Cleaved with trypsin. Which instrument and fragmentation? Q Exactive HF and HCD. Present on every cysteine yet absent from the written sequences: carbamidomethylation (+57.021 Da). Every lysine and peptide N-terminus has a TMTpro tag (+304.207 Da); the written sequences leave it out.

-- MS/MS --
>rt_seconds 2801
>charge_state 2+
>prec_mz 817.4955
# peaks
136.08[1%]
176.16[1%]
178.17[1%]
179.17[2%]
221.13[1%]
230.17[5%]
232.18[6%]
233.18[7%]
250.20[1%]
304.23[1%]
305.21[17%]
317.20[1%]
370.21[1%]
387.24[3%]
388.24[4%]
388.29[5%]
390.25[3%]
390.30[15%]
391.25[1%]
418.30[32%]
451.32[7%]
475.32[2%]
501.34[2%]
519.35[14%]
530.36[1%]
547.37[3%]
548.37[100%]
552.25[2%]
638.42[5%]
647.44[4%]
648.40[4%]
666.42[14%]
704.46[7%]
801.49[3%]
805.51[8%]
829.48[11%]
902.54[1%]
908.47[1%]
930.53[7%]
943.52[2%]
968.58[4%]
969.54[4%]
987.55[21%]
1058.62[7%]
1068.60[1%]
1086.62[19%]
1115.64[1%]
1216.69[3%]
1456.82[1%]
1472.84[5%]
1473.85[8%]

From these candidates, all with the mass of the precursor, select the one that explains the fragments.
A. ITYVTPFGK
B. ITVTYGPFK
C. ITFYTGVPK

ITFYTGVPK, choice C. Matched b and y ions by option: 5 for A, 5 for B and 15 for C.

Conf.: near certain, 99%
Matched peaks: 451.32 y1; 548.37 y2; 647.44 y3; 704.46 y4; 805.51 y5; 968.58 y6; 1115.64 y7; 1216.69 y8; 418.30 b1; 519.35 b2; 666.42 b3; 829.48 b4; 930.53 b5; 987.55 b6; 1086.62 b7; 530.36 y2-H2O; 501.34 b2-H2O; 648.40 b3-H2O; 969.54 b6-H2O; 1068.60 b7-H2O; 390.30 a1; 638.42 a3; 801.49 a4; 902.54 a5; 1058.62 a7; 136.08 Imm-Y; 305.21 intact tag